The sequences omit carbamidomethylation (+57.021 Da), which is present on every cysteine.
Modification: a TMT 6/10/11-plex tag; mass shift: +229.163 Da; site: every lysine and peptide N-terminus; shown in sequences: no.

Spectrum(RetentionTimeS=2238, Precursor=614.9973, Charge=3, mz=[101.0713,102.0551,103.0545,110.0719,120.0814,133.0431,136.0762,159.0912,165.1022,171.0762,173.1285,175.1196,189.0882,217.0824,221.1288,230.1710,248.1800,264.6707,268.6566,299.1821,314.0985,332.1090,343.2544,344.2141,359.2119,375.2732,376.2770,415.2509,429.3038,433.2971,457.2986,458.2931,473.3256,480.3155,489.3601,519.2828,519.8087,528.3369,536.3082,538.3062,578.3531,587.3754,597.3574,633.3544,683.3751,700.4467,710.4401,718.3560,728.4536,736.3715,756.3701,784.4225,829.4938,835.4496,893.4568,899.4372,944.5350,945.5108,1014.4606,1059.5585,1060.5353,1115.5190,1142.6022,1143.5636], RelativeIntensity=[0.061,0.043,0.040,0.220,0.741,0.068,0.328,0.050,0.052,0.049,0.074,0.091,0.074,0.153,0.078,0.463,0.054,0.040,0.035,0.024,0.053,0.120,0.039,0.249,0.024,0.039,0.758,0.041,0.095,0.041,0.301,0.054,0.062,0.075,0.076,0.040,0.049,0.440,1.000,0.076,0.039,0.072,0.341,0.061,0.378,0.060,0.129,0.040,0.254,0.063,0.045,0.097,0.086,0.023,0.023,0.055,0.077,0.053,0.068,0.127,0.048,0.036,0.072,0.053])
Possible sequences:
- NIASITDDTFCK, 0.99
Mods: only the fixed ones
Molecular formula: C74[13C]8H133N17[15N]2O26S
Matched intensity: 73%
Backbone bonds with an ion: 10 of 11
From protein: Mimecan (OGN, P20774)
Position in protein: 245-256
Taxon: Homo sapiens
Measured neutral mass: 1841.970 Da
Cleavage: one end was not made by the enzyme
Assigned peaks: 120.08 F immonium; 133.04 C(cam) immonium; 189.09 internal TD-CO; 217.08 internal TD; 230.17 cleaved tag; 268.66 y2^2+; 314.10 internal TDD-H2O; 332.11 internal TDD; 344.21 b1; 376.28 y1; 429.30 a2; 457.30 b2; 519.28 y2-NH3; 528.34 b3; 536.31 y2; 597.36 b4-H2O; 683.38 y3; 710.44 b5-H2O; 728.45 b5; 784.42 y4; 829.49 b6; 899.44 y5; 944.54 b7; 1059.56 b8; 1115.52 y7; 1142.60 b9-H2O; 1143.56 b9-NH3

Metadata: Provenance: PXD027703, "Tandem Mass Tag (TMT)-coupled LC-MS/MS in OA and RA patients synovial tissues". This sample is of Homo sapiens origin. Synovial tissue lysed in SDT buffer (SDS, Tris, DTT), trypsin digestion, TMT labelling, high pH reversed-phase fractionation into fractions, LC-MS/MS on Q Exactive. Experimental condition: run type: fraction series; material: synovial tissue; mixed groups: rheumatoid arthritis pools and osteoarthritis pools; extract: high pH reversed-phase peptide fraction. Cleavage enzyme: trypsin. The instrument was Q Exactive, and the fragmentation method was HCD.